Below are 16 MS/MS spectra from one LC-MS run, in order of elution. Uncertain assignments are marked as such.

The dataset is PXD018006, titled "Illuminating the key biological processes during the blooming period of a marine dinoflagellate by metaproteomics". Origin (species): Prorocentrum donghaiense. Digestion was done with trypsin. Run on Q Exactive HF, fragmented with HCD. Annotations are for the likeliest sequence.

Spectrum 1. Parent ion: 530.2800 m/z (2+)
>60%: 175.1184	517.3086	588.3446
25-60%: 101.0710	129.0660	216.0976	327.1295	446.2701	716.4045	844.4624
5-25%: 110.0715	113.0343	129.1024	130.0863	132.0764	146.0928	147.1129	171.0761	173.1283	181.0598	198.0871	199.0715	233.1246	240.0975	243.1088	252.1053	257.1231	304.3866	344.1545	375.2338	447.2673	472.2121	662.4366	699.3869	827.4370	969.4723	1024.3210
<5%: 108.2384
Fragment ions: y1 = 175.1184, y3 = 375.2338, y4 = 446.2701, y5 = 517.3086, y6 = 588.3446, y7 = 716.4045, y8 = 844.4624, b2 = 216.0976, b3 = 344.1545, b4 = 472.2121, y8-NH3 = 827.4370, b2-H2O = 198.0871, b2-NH3 = 199.0715, b3-NH3 = 327.1295, NQ internal = 243.1088, QQ internal = 257.1231, imm Q = 101.0710
Rank 1: TNQQAAASIR
Probability correct: 99%

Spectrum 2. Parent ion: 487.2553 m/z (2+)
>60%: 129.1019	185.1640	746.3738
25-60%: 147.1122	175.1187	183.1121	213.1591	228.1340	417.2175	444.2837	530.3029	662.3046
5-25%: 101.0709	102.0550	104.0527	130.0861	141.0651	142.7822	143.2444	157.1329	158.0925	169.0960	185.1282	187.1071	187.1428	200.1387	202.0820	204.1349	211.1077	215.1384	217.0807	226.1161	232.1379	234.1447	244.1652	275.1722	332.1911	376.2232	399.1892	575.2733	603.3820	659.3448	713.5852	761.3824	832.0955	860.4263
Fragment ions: y1 = 175.1187, y2 = 232.1379, y4 = 417.2175, y5 = 530.3029, y6 = 659.3448, y7 = 746.3738, y8 = 860.4263, b2 = 228.1340, y1-NH3 = 158.0925, b2-NH3 = 211.1077, a2 = 200.1387, imm E = 102.0550
Rank 1: LNSEIANGR
Probability correct: 50%
Other candidates: LNSELANGR 50%
I/L variants: identical fragment masses.

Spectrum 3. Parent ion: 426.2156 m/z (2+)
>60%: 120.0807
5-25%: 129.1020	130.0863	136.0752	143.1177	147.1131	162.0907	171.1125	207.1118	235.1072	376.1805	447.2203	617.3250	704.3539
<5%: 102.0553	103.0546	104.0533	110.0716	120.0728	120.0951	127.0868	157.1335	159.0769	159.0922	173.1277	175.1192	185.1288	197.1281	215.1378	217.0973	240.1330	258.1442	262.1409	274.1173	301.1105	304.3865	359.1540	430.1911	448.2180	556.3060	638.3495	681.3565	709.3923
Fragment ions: y1 = 147.1131, y2 = 262.1409, y3 = 376.1805, y4 = 447.2203, y6 = 617.3250, y7 = 704.3539, b2 = 235.1072, y1-H2O = 129.1020, y1-NH3 = 130.0863, y3-NH3 = 359.1540, y4-NH3 = 430.1911, b2-H2O = 217.0973, b3-H2O = 274.1173, a2 = 207.1118, GI-CO internal = 143.1177, IA-CO internal = 157.1335, GI internal = 171.1125, IA internal = 185.1288, SGI-H2O internal = 240.1330, SGI internal = 258.1442, imm F = 120.0807
Rank 1: FSGIANDK
Probability correct: 95%

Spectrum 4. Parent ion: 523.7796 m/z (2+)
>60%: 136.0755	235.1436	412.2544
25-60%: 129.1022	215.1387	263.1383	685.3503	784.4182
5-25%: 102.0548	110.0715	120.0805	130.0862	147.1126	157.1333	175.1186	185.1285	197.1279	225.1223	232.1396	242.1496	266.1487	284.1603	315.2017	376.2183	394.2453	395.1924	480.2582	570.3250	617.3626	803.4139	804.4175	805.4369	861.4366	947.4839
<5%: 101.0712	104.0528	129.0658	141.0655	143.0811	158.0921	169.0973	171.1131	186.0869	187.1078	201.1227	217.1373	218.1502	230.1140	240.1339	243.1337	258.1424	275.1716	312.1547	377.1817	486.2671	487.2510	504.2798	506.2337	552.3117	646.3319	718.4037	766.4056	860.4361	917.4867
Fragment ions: y1 = 147.1126, y2 = 218.1502, y3 = 315.2017, y4 = 412.2544, y6 = 570.3250, y7 = 685.3503, y8 = 784.4182, y9 = 947.4839, b2 = 263.1383, y1-H2O = 129.1022, y1-NH3 = 130.0862, y2-NH3 = 201.1227, y4-H2O = 394.2453, y6-H2O = 552.3117, y8-H2O = 766.4056, a2 = 235.1436, PA internal = 169.0973, PPA internal = 266.1487, imm Y = 136.0755
Rank 1: VYVDGTPPAK
Probability correct: 99%

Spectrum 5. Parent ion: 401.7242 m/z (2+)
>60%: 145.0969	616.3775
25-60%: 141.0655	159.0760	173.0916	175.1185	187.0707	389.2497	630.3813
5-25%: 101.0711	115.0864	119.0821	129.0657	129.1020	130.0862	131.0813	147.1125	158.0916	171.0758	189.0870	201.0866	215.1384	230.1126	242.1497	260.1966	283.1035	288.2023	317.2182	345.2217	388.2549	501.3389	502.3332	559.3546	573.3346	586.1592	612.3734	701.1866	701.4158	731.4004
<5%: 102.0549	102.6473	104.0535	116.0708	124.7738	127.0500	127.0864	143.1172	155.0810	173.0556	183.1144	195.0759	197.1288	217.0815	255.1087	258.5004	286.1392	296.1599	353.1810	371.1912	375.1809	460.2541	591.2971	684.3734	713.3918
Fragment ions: y1 = 175.1185, y2 = 288.2023, y3 = 389.2497, y4 = 502.3332, y5 = 559.3546, y6 = 616.3775, y7 = 731.4004, b2 = 187.0707, y1-NH3 = 158.0916, y7-H2O = 713.3918, b4-H2O = 283.1035, a2 = 159.0760
Rank 1: ADGGLTLR
Probability correct: 99%

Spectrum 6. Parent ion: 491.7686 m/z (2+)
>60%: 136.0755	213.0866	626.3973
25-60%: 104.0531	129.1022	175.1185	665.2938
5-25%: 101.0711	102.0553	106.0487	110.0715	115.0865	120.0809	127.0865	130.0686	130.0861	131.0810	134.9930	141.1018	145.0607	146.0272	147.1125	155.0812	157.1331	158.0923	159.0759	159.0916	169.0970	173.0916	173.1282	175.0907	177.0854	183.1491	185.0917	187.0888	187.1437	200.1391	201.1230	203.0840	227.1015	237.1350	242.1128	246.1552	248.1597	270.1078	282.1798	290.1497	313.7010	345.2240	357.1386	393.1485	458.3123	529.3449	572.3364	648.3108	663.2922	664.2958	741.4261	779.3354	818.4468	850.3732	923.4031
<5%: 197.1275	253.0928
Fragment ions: y1 = 175.1185, y2 = 246.1552, y3 = 345.2240, y4 = 458.3123, y5 = 529.3449, y6 = 626.3973, y6²⁺ = 313.7010, y7 = 741.4261, b2 = 145.0607, b3 = 242.1128, b4 = 357.1386, y1-NH3 = 158.0923, GPD internal = 270.1078, PAL internal = 282.1798
Rank 1: SGPDPALVAR
Probability correct: 99%

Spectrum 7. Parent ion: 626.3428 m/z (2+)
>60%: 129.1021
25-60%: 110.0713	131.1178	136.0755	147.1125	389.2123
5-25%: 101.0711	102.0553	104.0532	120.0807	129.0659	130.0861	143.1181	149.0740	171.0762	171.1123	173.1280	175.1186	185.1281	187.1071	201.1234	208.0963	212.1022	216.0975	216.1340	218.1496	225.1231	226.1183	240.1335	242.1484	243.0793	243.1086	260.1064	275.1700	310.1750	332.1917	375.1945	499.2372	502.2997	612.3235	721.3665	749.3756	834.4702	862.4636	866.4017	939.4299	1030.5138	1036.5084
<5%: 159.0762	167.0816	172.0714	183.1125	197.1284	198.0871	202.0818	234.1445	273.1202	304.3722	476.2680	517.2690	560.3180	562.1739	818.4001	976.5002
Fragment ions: no assignments
Rank 1: no reliable match

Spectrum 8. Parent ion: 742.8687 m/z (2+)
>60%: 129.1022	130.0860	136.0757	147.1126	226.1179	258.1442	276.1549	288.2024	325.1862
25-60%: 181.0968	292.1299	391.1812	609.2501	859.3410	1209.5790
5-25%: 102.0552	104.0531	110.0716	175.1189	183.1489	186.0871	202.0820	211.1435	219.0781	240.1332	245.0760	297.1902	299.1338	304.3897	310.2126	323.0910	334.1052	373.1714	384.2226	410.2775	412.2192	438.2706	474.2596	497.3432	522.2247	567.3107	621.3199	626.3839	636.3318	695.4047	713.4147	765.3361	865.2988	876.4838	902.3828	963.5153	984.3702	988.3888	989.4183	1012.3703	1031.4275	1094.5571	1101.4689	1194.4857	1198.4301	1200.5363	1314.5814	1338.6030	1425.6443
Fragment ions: y1 = 147.1126, y2 = 276.1549, y3 = 391.1812, y4 = 522.2247, y5 = 609.2501, b8 = 876.4838, b9 = 963.5153, b10 = 1094.5571, b11 = 1209.5790, b12 = 1338.6030, y1-H2O = 129.1022, y1-NH3 = 130.0860, y2-H2O = 258.1442, y3-H2O = 373.1714, SMD internal = 334.1052, imm E = 102.0552, imm M = 104.0531, imm Y = 136.0757
Rank 1: ALIEYKASSMDEK
Probability correct: 60%
Other candidates: none of these 40%

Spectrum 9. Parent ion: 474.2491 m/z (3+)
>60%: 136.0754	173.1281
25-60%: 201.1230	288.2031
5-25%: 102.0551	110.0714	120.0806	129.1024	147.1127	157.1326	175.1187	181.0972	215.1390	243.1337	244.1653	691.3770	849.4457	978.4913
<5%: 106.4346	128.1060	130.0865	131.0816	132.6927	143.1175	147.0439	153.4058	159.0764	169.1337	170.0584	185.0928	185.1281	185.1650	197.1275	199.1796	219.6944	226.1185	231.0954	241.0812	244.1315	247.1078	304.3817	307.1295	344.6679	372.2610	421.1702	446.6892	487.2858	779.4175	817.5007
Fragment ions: y1 = 147.1127, y2 = 244.1653, y3 = 372.2610, y4 = 487.2858, y6 = 691.3770, y8 = 849.4457, y9 = 978.4913, b2 = 201.1230, y1-H2O = 129.1024, y1-NH3 = 130.0865, a2 = 173.1281, GT-CO internal = 131.0816, GT internal = 159.0764, IE-CO internal = 215.1390, IE internal = 243.1337, DK internal = 244.1315, TGFD internal = 421.1702, imm E = 102.0551, imm F = 120.0806
Rank 1: SLIEEGTGFDKPK
Probability correct: 99%

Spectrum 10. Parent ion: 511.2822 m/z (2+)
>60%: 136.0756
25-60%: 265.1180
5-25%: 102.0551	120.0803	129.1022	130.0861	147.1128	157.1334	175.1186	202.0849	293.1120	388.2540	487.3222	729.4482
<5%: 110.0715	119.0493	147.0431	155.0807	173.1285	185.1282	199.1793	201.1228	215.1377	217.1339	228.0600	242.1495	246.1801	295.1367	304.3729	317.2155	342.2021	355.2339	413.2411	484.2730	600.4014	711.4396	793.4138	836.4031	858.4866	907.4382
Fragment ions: y1 = 147.1128, y2 = 246.1801, y3 = 317.2155, y4 = 388.2540, y5 = 487.3222, y6 = 600.4014, y7 = 729.4482, y8 = 858.4866, b2 = 293.1120, y1-H2O = 129.1022, y1-NH3 = 130.0861, y7-H2O = 711.4396, a2 = 265.1180, VAA internal = 242.1495, EIV internal = 342.2021, IVAA internal = 355.2339, EIVA internal = 413.2411, imm E = 102.0551, imm Y = 136.0756
Rank 1: YEEIVAAVK
Probability correct: 99%

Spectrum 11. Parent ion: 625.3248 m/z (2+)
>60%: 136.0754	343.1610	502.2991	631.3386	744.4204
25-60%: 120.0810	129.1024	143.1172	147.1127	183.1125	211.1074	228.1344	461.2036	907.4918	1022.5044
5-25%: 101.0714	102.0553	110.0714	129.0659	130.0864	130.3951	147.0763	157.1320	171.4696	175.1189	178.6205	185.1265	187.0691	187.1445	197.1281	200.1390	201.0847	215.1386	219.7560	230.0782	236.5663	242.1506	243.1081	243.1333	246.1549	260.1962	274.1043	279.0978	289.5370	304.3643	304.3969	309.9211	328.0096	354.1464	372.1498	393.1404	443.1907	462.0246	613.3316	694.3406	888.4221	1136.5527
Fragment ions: y1 = 147.1127, y2 = 260.1962, y5 = 502.2991, y6 = 631.3386, y7 = 744.4204, y8 = 907.4918, y9 = 1022.5044, y10 = 1136.5527, b2 = 228.1344, b3 = 343.1610, y1-H2O = 129.1024, y1-NH3 = 130.0864, y6-H2O = 613.3316, b2-NH3 = 211.1074, a2 = 200.1390, EG internal = 187.0691, LE-CO internal = 215.1386, ND internal = 230.0782, QL internal = 242.1506, GGQ internal = 243.1081, LE internal = 243.1333, DY internal = 279.0978, EGGQ internal = 372.1498, NDY internal = 393.1404, imm Q = 101.0714, imm E = 102.0553, imm Y = 136.0754
Rank 1: LNDYLEGGQLK
Probability correct: 99%

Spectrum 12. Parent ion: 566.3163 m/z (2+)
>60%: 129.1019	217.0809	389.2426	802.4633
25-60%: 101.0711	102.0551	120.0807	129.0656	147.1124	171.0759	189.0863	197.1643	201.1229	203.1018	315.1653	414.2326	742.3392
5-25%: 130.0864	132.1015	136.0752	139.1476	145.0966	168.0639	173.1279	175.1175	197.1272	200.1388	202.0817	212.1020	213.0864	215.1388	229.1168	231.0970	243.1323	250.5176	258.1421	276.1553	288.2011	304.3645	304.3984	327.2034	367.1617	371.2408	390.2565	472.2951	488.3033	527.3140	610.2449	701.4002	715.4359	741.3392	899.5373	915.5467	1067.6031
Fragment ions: y1 = 147.1124, y2 = 276.1553, y3 = 389.2426, y4 = 488.3033, y6 = 715.4359, y7 = 802.4633, y8 = 915.5467, b2 = 217.0809, y1-H2O = 129.1019, y1-NH3 = 130.0864, y2-H2O = 258.1421, a2 = 189.0863, ISN internal = 315.1653, NLV internal = 327.2034, SNLV internal = 414.2326, imm E = 102.0551
Rank 1: TDISNLVLEK
Probability correct: 98%

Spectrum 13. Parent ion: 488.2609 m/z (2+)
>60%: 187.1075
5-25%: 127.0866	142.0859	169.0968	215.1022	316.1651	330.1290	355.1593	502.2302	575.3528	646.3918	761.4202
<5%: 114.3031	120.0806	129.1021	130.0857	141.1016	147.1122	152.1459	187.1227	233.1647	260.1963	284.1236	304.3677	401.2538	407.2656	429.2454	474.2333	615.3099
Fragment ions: y1 = 147.1122, y2 = 260.1963, y3 = 407.2656, y5 = 575.3528, y6 = 646.3918, y7 = 761.4202, b2 = 215.1022, b3 = 330.1290, y1-H2O = 129.1021, y1-NH3 = 130.0857, a2 = 187.1075, AP-CO internal = 141.1016, AP internal = 169.0968, DAP internal = 284.1236, PAF internal = 316.1651, DAPA internal = 355.1593, PAFI internal = 429.2454, imm F = 120.0806
Rank 1: DVDAPAFIK
Probability correct: 95%

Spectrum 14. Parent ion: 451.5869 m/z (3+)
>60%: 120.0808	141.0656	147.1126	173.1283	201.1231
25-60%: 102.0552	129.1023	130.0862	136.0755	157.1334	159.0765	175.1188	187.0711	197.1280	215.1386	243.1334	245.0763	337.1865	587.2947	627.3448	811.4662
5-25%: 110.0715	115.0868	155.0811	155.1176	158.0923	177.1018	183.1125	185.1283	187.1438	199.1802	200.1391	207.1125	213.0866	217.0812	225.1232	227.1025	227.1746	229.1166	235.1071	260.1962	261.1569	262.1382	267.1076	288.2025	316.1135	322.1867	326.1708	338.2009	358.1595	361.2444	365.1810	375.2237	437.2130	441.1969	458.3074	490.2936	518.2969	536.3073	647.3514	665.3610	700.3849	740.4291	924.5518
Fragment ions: y1 = 147.1126, y2 = 260.1962, y3 = 361.2444, y5 = 627.3448, y6 = 740.4291, y7 = 811.4662, y1-H2O = 129.1023, y1-NH3 = 130.0862, imm E = 102.0552, imm H = 110.0715
Rank 1: AEELVAIHETIK
Probability correct: 95%

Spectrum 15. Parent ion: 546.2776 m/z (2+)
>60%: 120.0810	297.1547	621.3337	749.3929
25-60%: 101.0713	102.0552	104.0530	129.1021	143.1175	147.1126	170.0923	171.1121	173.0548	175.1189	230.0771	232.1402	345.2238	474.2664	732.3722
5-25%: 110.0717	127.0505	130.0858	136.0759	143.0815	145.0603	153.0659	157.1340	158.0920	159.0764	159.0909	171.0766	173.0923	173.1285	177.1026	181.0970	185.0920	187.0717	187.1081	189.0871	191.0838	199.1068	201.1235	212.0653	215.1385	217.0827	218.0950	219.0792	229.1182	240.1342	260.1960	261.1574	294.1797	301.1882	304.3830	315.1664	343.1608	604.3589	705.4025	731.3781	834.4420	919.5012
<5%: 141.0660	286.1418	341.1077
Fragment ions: y1 = 175.1189, y2 = 232.1402, y3 = 345.2238, y4 = 474.2664, y5 = 621.3337, y6 = 749.3929, y8 = 919.5012, b2 = 173.0548, b3 = 230.0771, b4 = 343.1608, y1-NH3 = 158.0920, y6-H2O = 731.3781, y6-NH3 = 732.3722, b3-H2O = 212.0653, a2 = 145.0603, a4 = 315.1664, GL-CO internal = 143.1175, GL internal = 171.1121, DGL internal = 286.1418, imm Q = 101.0713, imm E = 102.0552, imm F = 120.0810
Rank 1: GDGLQFELGR
Probability correct: 99%

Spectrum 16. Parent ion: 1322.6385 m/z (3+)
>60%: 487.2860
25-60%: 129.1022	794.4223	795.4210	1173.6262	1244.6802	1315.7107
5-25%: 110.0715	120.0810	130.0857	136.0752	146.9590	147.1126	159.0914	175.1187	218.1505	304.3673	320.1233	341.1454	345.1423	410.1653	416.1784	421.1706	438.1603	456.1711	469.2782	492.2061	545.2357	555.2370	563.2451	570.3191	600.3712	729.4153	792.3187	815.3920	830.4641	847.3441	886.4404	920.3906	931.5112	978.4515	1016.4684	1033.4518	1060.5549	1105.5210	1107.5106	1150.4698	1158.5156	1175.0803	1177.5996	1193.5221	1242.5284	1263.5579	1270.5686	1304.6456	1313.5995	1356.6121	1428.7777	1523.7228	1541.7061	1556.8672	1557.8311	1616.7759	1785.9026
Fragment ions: no assignments
Rank 1: unidentified